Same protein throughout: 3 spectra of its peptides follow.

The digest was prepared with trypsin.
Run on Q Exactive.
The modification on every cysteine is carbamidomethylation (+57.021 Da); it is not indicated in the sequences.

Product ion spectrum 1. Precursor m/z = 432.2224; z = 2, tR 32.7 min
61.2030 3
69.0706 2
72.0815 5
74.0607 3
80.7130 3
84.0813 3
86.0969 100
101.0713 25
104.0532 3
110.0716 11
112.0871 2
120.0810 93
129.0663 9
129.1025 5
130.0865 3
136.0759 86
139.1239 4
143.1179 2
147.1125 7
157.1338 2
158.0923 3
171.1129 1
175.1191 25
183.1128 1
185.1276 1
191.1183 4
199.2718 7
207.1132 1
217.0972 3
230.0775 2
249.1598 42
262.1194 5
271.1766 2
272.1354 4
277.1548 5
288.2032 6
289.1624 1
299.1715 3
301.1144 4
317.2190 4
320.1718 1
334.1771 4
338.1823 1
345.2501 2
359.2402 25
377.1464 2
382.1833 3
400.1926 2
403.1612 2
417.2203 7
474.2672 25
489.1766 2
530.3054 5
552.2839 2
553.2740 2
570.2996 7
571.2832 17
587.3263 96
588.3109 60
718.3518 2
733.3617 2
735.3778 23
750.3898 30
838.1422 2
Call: GAFNDAIR [0.99]
Fragment matches:
  86.10 immonium L/I
  101.07 a2
  112.09 immonium R-17
  120.08 immonium F
  129.07 b2
  157.13 int. AI-28
  158.09 y1-17
  175.12 y1
  185.13 int. AI
  230.08 int. ND
  262.12 int. FN
  271.18 y2-17
  288.20 y2
  301.11 int. NDA
  359.24 y3
  377.15 int. FND
  474.27 y4
  570.30 y5-18
  571.28 y5-17
  588.31 y5
  718.35 y6-17
  735.38 y6
Likely co-fragmented peptide: LYGLQNR, charge 2, m/z 432.24; its peaks: b2 277.15, y2 289.16, b3 334.18, y3 417.22, y4 530.31, y5 587.33, y6 750.39

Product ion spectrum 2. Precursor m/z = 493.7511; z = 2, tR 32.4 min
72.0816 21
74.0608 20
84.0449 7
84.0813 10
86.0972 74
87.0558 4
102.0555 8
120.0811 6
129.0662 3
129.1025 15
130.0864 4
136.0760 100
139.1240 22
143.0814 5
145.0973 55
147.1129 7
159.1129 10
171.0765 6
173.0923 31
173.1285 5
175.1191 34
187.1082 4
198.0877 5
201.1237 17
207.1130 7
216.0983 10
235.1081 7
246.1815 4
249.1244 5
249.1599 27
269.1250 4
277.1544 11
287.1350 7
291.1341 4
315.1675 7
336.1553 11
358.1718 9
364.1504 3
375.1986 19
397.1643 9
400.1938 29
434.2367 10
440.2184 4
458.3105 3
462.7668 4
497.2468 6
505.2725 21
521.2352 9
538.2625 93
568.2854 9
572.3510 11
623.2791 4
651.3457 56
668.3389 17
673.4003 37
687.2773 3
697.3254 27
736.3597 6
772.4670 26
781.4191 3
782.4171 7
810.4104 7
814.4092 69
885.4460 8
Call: TAYIYAER [0.99]
Fragment matches:
  74.06 a1
  84.04 immonium E-18
  86.10 immonium L/I
  102.06 immonium E
  136.08 immonium Y
  145.10 a2
  173.09 b2
  175.12 y1
  207.11 int. AY-28
  235.11 int. AY
  249.16 int. YI-28
  277.15 int. YI
  287.14 y2-17
  336.16 b3
  358.17 y3-17
  364.15 int. YAE
  375.20 y3
  440.22 int. YIY
  521.24 y4-17
  538.26 y4
  651.35 y5
  814.41 y6
  885.45 y7
Likely co-fragmented peptide: NTVTNAVLR, charge 2, m/z 494.28; its peaks: b2 216.10, b3 315.17, y4 458.31, y5 572.35, y6 673.40, y7 772.47

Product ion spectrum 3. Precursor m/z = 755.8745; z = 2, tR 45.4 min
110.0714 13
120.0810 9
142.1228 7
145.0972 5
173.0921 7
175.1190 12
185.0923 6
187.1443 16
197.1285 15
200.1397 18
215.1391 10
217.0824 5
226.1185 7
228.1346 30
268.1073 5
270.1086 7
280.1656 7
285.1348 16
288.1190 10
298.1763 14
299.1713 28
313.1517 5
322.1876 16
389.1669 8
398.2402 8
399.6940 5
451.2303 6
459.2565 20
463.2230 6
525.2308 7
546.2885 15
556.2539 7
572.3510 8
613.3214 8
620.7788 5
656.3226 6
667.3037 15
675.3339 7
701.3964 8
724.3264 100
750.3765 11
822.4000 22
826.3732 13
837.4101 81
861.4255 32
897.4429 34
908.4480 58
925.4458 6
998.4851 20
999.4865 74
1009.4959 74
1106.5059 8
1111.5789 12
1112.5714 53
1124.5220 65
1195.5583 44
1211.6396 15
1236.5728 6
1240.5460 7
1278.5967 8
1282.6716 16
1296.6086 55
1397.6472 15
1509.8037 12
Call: ITTADTALGSEEFR [0.99]
Fragment matches:
  120.08 immonium F
  145.10 int. TA-28
  173.09 int. TA
  175.12 y1
  187.14 a2
  197.13 b2-18
  215.14 b2
  217.08 int. DT
  270.11 int. TAD-18
  288.12 int. TAD
  298.18 b3-18
  322.19 y2
  389.17 int. TTAD
  451.23 y3
  656.32 b7-18
  667.30 y5
  724.33 y6
  837.41 y7
  908.45 y8
  1009.50 y9
  1106.51 y10-18
  1124.52 y10
  1195.56 y11
  1278.60 y12-18
  1296.61 y12
  1397.65 y13

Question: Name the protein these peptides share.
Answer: Tetratricopeptide repeat protein (FUT82_11740, A0A0B7H223, Treponema phagedenis).

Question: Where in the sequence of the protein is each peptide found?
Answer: ITTADTALGSEEFR (34-47), GAFNDAIR (56-63), TAYIYAER (620-627).

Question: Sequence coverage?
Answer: The peptides include 30 of the 685 residues of the protein (4%).